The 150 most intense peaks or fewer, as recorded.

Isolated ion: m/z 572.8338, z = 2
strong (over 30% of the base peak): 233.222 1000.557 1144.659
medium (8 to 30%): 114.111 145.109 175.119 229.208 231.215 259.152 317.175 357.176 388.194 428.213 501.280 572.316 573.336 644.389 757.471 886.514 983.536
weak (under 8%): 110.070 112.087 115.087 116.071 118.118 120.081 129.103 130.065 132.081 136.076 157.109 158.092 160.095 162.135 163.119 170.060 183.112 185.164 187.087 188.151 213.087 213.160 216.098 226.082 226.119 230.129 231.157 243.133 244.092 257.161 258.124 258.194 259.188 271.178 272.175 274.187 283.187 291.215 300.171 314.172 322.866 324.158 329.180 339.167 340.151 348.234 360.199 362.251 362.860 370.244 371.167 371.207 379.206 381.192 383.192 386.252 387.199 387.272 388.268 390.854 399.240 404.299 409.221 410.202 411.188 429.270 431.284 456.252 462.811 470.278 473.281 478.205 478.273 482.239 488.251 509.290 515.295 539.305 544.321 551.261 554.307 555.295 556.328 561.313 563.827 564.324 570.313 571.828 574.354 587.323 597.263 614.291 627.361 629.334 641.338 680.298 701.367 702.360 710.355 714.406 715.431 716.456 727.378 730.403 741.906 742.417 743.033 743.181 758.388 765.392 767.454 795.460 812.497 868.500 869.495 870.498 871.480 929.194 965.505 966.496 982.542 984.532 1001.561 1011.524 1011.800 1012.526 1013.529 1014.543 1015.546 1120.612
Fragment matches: 175.119 y1 +R, 274.187 y2 +V, 387.272 y3 +L, 644.389 y5 +AW, 757.471 y6 +L, 886.514 y7 +E, 259.152 b1 +[+144.1021]-N, 388.194 b2 +E, 501.280 b3 +L, 758.388 b5 +AW, 871.480 b6 +L, 157.109 y1-18, 158.092 y1-17, 257.161 y2-17, 370.244 y3-17, 556.328 y4-17, 627.361 y5-17, 868.500 y7-18, 371.167 b2-17, 554.307 b4-18, 555.295 b4-17, 231.157 a1, 360.199 a2, 473.281 a3, 730.403 a5, 563.827 p-18^2+, 564.324 p-17^2+, 1144.659 p, 314.172 int ELA, 371.207 int LAW, 399.240 int WLV, 470.278 int AWLV, 112.087 immonium R-17, 145.109 whole tag, 114.111 reporter
Peptide matches:
1) [+144.1021]-NELAWLVR (0.99)
Modifications: an iTRAQ 4-plex tag on the N-terminus | Chemical formula: C50[13C]3H85N14[15N]O13 | Precursor mass error: +0.7 ppm | Backbone bonds with an ion: 6 of 7 | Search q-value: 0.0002 | Source protein: Lipoprotein (pilW, A0A1D3J2Z5) | Position in protein: 69-76 | Stretches of unproven order: A4-W5

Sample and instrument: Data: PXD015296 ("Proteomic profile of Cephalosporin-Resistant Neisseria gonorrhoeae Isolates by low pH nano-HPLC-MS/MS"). The specimen is from Neisseria gonorrhoeae. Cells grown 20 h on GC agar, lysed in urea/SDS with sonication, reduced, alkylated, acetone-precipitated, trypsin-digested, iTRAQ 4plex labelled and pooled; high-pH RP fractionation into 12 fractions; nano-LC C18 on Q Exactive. The sample: material: cells; medium: GC agar; time: 20 h growth; extract: whole-cell lysate, tryptic peptides; itraq channels: reference strain ATCC 49226 (114) and three cephalosporin-resistant clinical isolates (115, 116, 117). Proteins were cut into peptides with trypsin. Spectra from Q Exactive.